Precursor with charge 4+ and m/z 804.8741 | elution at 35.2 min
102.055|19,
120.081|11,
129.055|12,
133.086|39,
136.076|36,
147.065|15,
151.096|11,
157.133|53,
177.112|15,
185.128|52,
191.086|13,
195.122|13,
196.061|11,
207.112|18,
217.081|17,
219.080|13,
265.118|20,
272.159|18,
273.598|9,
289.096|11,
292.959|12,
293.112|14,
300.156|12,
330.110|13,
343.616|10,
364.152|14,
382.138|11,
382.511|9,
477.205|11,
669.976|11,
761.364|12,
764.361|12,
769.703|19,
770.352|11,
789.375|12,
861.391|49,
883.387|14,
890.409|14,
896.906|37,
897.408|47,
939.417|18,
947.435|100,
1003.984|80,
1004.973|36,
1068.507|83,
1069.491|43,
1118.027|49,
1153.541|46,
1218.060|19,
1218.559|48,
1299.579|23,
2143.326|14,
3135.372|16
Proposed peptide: IASEM[Oxidation]AYEAVELTAAEMRGTGEESREGGQK
Est. probability: 90%
Theoretical neutral mass: 3215.4711 Da; Intensity explained: 67%; Taxon: Homo sapiens; Observed mass: 3215.467 Da
Interpreted peaks: 947.435: y18(2+); 1068.507: y20(2+); 1003.984: y19(2+); 157.133: a2; 185.128: b2; 861.391: y16(2+); 1118.027: y21(2+); 1218.559: y23(2+) M+1; 897.408: y17(2+) M+1; 1153.541: y22(2+); 896.906: y17(2+); 136.076: Imm-Y; 1299.579: y24(2+); 265.118: int. YE-CO; 102.055: Imm-E; 1218.060: y23(2+); 939.417: y26(3+); 272.159: b3; 217.081: int. SE; 293.112: int. YE; 890.409: y25(3+); 219.080: int. M[Oxidation]A; 300.156: int. EAV; 761.364: y14(2+); 382.138: int. M[Oxidation]AY

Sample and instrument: The sample was prepared from Homo sapiens. Recorded for this sample: material: ejaculated spermatozoa. Proteolysis: trypsin. Frag. method: HCD.